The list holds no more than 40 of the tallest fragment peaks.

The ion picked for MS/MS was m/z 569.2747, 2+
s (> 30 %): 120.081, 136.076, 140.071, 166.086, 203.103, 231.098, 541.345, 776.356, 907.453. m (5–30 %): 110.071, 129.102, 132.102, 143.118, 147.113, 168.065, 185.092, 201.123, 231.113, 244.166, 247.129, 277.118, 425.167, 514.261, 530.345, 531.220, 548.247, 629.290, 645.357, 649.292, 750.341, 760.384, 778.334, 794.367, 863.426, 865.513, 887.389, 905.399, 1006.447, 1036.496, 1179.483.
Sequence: TEFDRELDL (very strong)
Modified residues: none
Mass error: -0.1 ppm
Bond coverage: 8 of 8
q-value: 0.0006
Source protein: Hexokinase HKDC1 (HKDC1, Q2TB90)
Location: 275-283
Order not fixed by the main ion series: none
Annotation:
imm. F: 120.081
y1: 132.102
a2: 203.103
b2: 231.098
y2: 247.129
int. EF: 277.118
int. DREL: 514.261
int. EFDR: 548.247
y5: 645.357
b5: 649.292
a6: 750.341
y6: 760.384
b6: 778.334
y7: 907.453
b8: 1006.447
y8: 1036.496

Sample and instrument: Biological source: Homo sapiens. Sample details: material: lung tumor tissue; clinical group: non-small cell lung carcinoma; extract: MHC class I immunoprecipitation (W6/32), eluted peptides. Which protease was used? None; the peptides were measured undigested. Instrument of acquisition: orbitrap.